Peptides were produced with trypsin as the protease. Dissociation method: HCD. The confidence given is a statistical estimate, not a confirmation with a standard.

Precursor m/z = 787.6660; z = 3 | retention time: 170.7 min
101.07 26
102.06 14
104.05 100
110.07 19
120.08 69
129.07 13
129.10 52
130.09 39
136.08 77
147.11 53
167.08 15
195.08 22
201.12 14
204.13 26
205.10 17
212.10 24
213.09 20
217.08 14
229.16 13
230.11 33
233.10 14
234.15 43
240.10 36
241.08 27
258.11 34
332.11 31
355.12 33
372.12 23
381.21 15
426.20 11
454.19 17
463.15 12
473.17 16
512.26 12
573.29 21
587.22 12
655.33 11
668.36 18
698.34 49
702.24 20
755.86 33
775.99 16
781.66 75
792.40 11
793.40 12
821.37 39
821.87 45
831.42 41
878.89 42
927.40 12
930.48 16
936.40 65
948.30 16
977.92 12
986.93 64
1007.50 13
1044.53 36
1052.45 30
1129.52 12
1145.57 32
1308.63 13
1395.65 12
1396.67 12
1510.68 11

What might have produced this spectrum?
QEMTDDMDSYTNVYRMFSK [99%]

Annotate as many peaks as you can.
101.07 is a1, 102.06 is immonium E, 104.05 is immonium M, 120.08 is immonium F, 129.10 is y1-H2O, 130.09 is y1-NH3, 136.08 is immonium Y, 147.11 is y1, 205.10 is int(MT-CO), 217.08 is int(TD), 230.11 is a2, 233.10 is int(MT), 234.15 is y2, 240.10 is b2-H2O, 241.08 is b2-NH3, 258.11 is b2, 332.11 is int(TDD), 372.12 is b3-NH3, 381.21 is y3, 463.15 is int(MTDD), 473.17 is b4-NH3, 512.26 is y4, 573.29 is y9++, 587.22 is b5-H2O, 668.36 is y5, 698.34 is y11++, 702.24 is b6-H2O, 755.86 is y12++, 781.66 is precursor-H2O+++, 821.37 is y13++, 821.87 is y13++ isotope, 831.42 is y6, 878.89 is y14++, 927.40 is y15-H2O++, 930.48 is y7, 936.40 is y15++, 948.30 is b8-H2O, 977.92 is y16-H2O++, 986.93 is y16++, 1044.53 is y8, 1052.45 is y17++, 1145.57 is y9, 1308.63 is y10, 1395.65 is y11, 1396.67 is y11 isotope, 1510.68 is y12

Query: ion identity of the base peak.
m/z 104.05 corresponds to immonium M, i.e. the immonium ion of methionine.